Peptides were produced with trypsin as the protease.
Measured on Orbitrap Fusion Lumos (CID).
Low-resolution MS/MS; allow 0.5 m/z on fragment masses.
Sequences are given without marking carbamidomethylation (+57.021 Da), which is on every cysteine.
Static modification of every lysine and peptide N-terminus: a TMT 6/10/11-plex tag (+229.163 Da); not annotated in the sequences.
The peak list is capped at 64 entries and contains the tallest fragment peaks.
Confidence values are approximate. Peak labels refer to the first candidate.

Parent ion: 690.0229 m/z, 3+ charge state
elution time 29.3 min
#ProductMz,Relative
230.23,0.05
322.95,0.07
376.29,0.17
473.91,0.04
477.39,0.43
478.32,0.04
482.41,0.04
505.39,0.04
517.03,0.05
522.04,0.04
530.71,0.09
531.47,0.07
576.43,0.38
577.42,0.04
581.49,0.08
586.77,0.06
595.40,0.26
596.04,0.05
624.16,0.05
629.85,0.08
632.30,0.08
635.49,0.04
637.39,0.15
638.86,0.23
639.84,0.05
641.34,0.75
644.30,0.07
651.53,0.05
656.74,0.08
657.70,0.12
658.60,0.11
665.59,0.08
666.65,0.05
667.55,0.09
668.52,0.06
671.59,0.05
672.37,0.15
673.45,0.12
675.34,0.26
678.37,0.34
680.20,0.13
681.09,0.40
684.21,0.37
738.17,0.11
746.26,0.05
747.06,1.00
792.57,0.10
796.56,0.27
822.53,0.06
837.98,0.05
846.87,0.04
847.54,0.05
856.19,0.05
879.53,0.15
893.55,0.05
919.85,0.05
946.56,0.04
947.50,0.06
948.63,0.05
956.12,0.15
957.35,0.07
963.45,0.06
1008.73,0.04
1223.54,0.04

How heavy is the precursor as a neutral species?
Neutral mass: 2067.047 Da; formula: (m/z − 1.00728) × 3.

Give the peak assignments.
376.29 -> y1 | 473.91 -> b6++ | 477.39 -> y2 | 478.32 -> y2 isotope | 530.71 -> b7++ | 576.43 -> y3 | 577.42 -> y3 isotope | 595.40 -> b8++ | 629.85 -> b9-H2O++ | 638.86 -> b9++ | 644.30 -> b3 | 684.21 -> precursor-H2O+++ | 738.17 -> b11-H2O++ or b11-NH3++ | 747.06 -> b11++ | 792.57 -> y5 | 796.56 -> b12++ | 837.98 -> b13-H2O++ | 846.87 -> b13++ | 879.53 -> y6 | 946.56 -> b6

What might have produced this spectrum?
REENTSNESTDVTK (prob. 0.99)